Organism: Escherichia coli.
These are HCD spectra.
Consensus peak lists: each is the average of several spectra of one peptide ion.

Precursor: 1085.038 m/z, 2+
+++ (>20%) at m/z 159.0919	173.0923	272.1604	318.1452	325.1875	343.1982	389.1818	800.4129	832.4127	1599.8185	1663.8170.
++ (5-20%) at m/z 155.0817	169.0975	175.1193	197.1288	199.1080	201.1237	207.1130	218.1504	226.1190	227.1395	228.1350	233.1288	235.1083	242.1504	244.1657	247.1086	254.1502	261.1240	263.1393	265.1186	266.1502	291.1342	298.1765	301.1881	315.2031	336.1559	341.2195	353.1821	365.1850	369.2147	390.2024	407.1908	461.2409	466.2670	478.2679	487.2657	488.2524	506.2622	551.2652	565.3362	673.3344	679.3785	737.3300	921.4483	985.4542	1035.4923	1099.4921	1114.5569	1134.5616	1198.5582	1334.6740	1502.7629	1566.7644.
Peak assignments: 218.1504 y(2) | 365.1850 y(3) | 551.2652 y(4) | 737.3300 y(6) | 985.4542 y(8) | 1099.4921 y(9) | 1198.5582 y(10) | 1566.7644 y(14) | 1663.8170 y(15) | 832.4127 y(15)²⁺ | 173.0923 b(2) | 272.1604 b(3) | 343.1982 b(4) | 506.2622 b(5) | 201.1237 y(2)-NH3 | 301.1881 y(3)-CH4SO | 487.2657 y(4)-CH4SO | 673.3344 y(6)-CH4SO | 921.4483 y(8)-CH4SO | 1035.4923 y(9)-CH4SO | 1134.5616 y(10)-CH4SO | 1334.6740 y(12)-CH4SO | 1502.7629 y(14)-CH4SO | 1599.8185 y(15)-CH4SO | 800.4129 y(15)-CH4SO²⁺ | 155.0817 b(2)-H2O | 254.1502 b(3)-H2O | 325.1875 b(4)-H2O | 488.2524 b(5)-H2O | 244.1657 a(3) | 315.2031 a(4) | 478.2679 a(5) | 169.0975 int PA | 207.1130 int AY-CO | 233.1288 int YP-CO | 235.1083 int AY | 242.1504 int AVA | 261.1240 int YP | 266.1502 int PPA | 353.1821 int PPAS | 369.2147 int PASL | 466.2670 int PPASL | 565.3362 int PPASLV | 159.0919 imm W
Best candidate: TAVAYPPASLVNTFGEWM[Oxidation]AK (very strong, 99%)
Calculated mass: 2168.0612 Da | Protein match: 2,3-bisphosphoglycerate-independent phosphoglycerate mutase (gpmI, P37689) | Location: 304-323